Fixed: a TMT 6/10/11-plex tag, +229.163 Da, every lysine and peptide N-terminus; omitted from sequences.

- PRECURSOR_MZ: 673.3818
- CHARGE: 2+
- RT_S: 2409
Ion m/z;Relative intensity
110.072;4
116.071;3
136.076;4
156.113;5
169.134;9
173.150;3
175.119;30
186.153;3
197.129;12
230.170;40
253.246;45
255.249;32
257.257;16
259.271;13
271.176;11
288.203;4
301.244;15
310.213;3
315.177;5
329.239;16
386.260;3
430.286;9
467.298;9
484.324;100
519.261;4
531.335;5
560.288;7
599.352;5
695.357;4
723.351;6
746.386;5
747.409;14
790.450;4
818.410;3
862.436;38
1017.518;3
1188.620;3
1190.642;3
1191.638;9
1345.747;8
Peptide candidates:
* VTTTDDPVIR (99%)
Mods: only the fixed ones
Measured neutral mass: 1344.749 Da
Identified fragments:
ion	m/z
internal-PV-CO	169.134
y1	175.119
internal-PV	197.129
tag ion	230.170
y2-NH3	271.176
y2	288.203
a1	301.244
internal-PVI	310.213
b1	329.239
b2	430.286
y4-NH3	467.298
y4	484.324
b3	531.335
y5	599.352
b5	747.409
b6	862.436
y9	1017.518
prec	1345.747

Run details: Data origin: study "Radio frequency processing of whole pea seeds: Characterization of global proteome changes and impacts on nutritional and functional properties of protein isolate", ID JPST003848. Sample from Lathyrus oleraceus subsp. oleraceus. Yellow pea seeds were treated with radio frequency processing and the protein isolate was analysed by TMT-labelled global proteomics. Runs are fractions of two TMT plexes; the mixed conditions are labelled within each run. The sample: material: seed protein isolate. Cleaved with trypsin. The measurements were made on Q Exactive.